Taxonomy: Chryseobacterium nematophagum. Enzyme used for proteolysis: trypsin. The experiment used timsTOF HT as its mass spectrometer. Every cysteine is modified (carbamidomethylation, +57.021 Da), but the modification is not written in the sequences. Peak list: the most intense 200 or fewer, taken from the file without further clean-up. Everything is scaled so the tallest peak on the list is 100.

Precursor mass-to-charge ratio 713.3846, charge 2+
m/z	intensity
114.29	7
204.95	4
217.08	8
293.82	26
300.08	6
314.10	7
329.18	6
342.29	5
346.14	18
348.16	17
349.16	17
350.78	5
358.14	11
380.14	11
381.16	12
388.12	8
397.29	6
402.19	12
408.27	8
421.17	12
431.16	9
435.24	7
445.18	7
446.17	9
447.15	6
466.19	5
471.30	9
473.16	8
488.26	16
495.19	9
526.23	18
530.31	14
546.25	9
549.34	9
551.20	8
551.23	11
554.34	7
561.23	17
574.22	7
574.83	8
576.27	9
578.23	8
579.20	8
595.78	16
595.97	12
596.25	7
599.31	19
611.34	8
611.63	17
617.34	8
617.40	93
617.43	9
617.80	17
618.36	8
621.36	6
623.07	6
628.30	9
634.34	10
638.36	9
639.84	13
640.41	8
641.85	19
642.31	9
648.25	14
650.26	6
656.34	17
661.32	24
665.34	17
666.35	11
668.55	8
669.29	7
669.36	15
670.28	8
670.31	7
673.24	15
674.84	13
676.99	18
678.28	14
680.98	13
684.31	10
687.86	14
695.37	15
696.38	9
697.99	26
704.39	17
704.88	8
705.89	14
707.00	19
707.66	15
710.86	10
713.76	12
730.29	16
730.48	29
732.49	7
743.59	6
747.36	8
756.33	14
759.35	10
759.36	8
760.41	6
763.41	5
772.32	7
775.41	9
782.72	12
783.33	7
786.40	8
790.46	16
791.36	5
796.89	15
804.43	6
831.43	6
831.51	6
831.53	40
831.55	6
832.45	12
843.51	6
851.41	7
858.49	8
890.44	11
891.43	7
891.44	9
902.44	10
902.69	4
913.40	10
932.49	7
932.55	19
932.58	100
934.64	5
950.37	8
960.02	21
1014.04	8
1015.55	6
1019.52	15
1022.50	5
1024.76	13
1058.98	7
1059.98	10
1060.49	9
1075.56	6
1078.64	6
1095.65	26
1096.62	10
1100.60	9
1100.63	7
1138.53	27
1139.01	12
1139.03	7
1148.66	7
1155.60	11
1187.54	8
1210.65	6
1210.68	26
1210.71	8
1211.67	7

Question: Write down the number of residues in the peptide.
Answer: Residue count: 12.

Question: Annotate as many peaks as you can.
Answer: y5 = 617.40; y6 +L = 730.48; y7 +T = 831.53; y8 +T = 932.58; y9 +Y = 1095.65; y10 +D = 1210.68; b9 = 1019.52; b3-NH3 = 314.10; b6-H2O = 678.28; b7-H2O = 791.36; prec-H2O²⁺ = 704.39; int TDY = 380.14; int PILF = 471.30; prec-H2O²⁺+i = 704.88; y10+i = 1211.67

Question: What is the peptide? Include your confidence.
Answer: NTDYTTLPILFK 99%

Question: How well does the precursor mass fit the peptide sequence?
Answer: Using the theoretical m/z of 713.3848, one obtains an error of -0.3 ppm.

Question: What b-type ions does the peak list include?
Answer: b9.

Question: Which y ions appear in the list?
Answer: y5, y6, y7, y8, y9 and y10.

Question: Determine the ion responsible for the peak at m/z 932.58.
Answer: What appears at m/z 932.58 is y8, namely the last 8 residues (TTLPILFK), charge 1+.